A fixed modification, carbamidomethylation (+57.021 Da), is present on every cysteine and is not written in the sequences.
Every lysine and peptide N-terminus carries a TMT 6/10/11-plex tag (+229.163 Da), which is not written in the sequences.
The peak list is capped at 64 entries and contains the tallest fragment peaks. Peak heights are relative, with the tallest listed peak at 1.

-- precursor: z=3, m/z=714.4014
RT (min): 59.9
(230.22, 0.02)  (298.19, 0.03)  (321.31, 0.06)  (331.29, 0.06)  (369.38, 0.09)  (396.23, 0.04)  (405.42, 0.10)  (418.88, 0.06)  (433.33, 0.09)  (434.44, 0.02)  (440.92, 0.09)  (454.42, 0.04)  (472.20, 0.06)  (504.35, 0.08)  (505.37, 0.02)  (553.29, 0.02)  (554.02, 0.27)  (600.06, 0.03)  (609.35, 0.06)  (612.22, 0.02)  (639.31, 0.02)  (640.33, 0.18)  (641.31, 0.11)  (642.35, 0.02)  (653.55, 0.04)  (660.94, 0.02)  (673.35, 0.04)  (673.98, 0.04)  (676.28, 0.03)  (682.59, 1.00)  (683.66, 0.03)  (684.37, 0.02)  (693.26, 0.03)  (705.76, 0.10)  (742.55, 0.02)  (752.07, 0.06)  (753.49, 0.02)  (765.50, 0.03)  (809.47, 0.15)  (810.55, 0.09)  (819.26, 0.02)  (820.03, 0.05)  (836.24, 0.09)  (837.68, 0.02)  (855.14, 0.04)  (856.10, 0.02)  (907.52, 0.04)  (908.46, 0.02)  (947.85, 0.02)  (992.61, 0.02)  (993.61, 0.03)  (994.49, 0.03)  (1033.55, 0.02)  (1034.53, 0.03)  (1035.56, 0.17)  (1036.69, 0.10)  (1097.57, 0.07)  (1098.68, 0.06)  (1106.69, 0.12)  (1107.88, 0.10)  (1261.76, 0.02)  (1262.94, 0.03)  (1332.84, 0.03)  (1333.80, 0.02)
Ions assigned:
| m/z | ion |
|---|---|
| 433.33 | y2 +GK |
| 504.35 | y3 +A |
| 809.47 | y6 +PAH |
| 405.42 | y6++ |
| 440.92 | y7++ +A |
| 1106.69 | y9 +PE |
| 554.02 | y9++ |
| 653.55 | y11++ +AQ |
| 472.20 | b4 |
| 640.33 | b6 +PA |
| 369.38 | b7++ +P |
| 907.52 | b9 +VA |
| 1035.56 | b10 +Q |
| 1261.76 | b12 +PE |
| 1332.84 | b13 +A |
| 855.14 | b17++ |
| 992.61 | y8-NH3 |
| 434.44 | y2 isotope |
| 505.37 | y3 isotope |
| 810.55 | y6 isotope |
| 908.46 | b9 isotope |
| 1036.69 | b10 isotope |
| 1107.88 | y9 isotope |
| 1333.80 | b13 isotope |
Peptide call: GGGAPAPVAQPEAPAHAGK, very strong, 99%
Calculated mass: 2140.1795 Da
Explained intensity: 44%
Backbone bonds with an ion: 10 of 18
Measured neutral mass: 2140.182 Da
Order taken from the database: G1-A4, P5-A6, P11-E12, P14-H16, G18-K19

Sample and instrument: The sample was obtained from Paratrimastix pyriformis. Sample details: material: cells; tmt channels: differential centrifugation subcellular fractions (LOPIT). Proteins were proteolysed with trypsin. The spectra come from Orbitrap Fusion, and fragmentation was by CID. MS2 resolution: low (0.5 m/z tolerance).